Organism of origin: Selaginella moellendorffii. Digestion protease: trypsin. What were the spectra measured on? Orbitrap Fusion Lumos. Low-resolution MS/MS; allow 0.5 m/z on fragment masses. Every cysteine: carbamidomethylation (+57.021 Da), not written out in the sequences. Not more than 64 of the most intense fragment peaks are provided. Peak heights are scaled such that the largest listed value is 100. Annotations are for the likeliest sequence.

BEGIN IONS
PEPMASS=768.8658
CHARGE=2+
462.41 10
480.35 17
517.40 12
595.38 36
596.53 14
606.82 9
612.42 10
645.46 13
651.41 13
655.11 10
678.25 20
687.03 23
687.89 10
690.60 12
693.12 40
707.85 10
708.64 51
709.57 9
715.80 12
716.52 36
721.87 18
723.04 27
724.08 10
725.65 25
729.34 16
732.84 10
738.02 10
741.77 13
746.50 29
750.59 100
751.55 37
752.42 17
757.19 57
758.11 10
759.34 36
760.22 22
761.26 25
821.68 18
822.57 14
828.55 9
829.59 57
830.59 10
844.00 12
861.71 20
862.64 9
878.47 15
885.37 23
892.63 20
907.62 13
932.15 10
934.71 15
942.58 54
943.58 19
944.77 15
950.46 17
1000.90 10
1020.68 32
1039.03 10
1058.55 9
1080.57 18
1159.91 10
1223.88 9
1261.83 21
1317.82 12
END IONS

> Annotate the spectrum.
  480.35 y4
  595.38 y5 +D
  708.64 y6 +L
  821.68 y7 +L
  892.63 y8 +A
  1020.68 y9 +Q
  517.40 b4
  645.46 b5 +Q
  716.52 b6 +A
  829.59 b7 +L
  942.58 b8 +L
  1261.83 b11 +DGF
  462.41 y4-H2O
  596.53 y5 isotope
  709.57 y6 isotope
  830.59 b7 isotope
  943.58 b8 isotope

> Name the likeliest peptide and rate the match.
[Acetyl]-MDVEQALLDGFEK - high

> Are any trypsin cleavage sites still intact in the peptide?
The peptide contains none.

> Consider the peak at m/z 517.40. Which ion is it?
m/z: 517.40 | Ion: b4 | Description: the first 4 residues (MDVE), charge 1+

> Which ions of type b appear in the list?
b4, b5, b6, b7, b8 and b11.

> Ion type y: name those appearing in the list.
y4, y5, y6, y7, y8 and y9.